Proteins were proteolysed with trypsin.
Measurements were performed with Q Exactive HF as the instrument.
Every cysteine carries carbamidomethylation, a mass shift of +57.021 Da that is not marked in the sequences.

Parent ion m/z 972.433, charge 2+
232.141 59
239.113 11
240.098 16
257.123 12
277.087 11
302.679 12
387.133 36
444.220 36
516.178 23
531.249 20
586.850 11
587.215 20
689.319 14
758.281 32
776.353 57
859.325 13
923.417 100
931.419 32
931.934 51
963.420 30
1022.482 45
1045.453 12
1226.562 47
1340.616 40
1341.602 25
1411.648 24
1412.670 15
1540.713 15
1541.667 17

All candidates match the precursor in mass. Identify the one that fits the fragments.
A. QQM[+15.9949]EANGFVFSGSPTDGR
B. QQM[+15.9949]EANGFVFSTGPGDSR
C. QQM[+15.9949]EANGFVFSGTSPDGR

C; QQM[+15.9949]EANGFVFSGTSPDGR. The counts of b and y ions that match are 10 for A, 10 for B and 12 for C.

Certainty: 0.99
Ions assigned: 232.141 (y2); 239.113 (b2-H2O); 240.098 (b2-NH3); 257.123 (b2); 387.133 (b3-NH3); 444.220 (y4); 516.178 (b4-NH3); 531.249 (y5); 587.215 (b5-NH3); 689.319 (y7); 758.281 (b7-NH3); 776.353 (y8); 923.417 (y9); 963.420 (precursor-H2O^2+); 1022.482 (y10); 1226.562 (y12); 1340.616 (y13); 1411.648 (y14); 1540.713 (y15)